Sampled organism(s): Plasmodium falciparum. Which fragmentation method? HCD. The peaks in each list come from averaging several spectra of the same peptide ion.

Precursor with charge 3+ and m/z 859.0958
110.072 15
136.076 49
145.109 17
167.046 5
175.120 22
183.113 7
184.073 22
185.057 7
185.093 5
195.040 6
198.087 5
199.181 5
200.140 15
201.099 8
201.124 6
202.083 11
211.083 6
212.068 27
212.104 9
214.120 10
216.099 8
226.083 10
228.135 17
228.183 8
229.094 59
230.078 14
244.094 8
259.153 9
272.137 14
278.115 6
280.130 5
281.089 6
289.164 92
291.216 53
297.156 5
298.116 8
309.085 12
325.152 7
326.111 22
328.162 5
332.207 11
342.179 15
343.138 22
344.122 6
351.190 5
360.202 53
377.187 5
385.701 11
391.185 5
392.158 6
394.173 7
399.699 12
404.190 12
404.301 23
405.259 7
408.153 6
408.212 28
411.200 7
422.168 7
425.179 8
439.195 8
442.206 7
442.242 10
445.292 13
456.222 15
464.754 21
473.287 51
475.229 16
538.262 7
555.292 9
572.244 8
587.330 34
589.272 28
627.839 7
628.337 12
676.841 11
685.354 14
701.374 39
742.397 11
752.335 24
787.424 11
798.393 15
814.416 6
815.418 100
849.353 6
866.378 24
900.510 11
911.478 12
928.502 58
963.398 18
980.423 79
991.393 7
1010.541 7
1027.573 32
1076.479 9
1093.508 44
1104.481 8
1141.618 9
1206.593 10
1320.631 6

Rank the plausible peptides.
(itraq4)-SGAINNNIVNNNLINNYNADNR
Certainty: very strong, 99%

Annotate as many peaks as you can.
815.418 b7; 289.164 b2; 980.423 y8; 229.094 int NN; 928.502 b8; 360.202 b3; 473.287 b4; 136.076 Y immonium; 1093.508 y9; 701.374 b6; 587.330 b5; 1027.573 b9; 589.272 y5; 752.335 y6; 866.378 y7; 175.120 y1; 343.138 int NNN; 963.398 y8-NH3; 228.135 int IN; 145.109 intact tag; 475.229 y4; 200.140 int IN-CO; 456.222 int INNN; 798.393 b7-NH3; 342.179 int INN; 272.137 y2-NH3; 230.078 int DN; 445.292 a4; 404.190 y3; 911.478 b8-NH3; 332.207 a3; 900.510 a8; 787.424 a7; 202.083 int DN-CO; 1206.593 y10; 214.120 int VN; 1141.618 b10; 1076.479 y9-NH3; 201.099 int NN-CO; 572.244 y5-NH3; 425.179 y7-NH3 2+; 1010.541 b9-NH3; 442.206 int VNNN; 278.115 int NY; 849.353 y7-NH3; 1320.631 y11; 392.158 int NNY; 328.162 int VNN